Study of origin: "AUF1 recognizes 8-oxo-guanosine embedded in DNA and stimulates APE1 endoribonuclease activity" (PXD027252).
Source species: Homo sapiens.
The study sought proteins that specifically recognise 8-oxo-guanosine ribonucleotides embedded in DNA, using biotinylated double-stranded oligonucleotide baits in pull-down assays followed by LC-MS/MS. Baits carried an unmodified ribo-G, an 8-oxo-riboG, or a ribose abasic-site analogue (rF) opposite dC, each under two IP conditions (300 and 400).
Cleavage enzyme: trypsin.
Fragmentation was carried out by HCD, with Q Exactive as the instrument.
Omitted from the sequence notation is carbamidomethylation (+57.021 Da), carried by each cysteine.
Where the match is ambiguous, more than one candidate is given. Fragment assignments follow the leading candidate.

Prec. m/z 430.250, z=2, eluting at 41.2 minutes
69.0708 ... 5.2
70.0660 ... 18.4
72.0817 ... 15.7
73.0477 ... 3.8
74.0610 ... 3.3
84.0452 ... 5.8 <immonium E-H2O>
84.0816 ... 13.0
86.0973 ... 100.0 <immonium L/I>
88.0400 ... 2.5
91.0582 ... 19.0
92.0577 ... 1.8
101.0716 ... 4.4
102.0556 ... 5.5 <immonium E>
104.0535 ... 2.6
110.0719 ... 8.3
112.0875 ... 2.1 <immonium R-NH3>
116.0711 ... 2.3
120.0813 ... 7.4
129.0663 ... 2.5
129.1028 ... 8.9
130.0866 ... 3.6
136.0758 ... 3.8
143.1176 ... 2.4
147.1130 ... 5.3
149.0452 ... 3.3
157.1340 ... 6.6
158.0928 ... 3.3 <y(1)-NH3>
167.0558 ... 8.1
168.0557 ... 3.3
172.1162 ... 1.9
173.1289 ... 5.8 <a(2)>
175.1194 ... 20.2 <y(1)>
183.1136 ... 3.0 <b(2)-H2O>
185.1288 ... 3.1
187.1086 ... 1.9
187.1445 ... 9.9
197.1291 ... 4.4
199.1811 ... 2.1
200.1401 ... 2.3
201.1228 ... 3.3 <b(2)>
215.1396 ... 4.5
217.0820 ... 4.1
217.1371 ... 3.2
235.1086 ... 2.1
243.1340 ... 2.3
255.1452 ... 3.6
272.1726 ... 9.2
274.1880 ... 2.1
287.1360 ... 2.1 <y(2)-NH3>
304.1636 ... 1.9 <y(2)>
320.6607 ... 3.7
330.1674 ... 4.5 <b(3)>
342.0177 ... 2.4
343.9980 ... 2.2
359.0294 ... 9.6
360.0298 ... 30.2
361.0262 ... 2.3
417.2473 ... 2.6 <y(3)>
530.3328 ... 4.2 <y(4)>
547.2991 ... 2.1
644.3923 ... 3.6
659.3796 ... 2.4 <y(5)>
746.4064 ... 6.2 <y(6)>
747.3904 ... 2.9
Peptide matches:
- ISELIER [leaning]
- ISELLER [doubtful]
The sequence fits with Ile and with Leu.
Measured neutral mass: 858.485 Da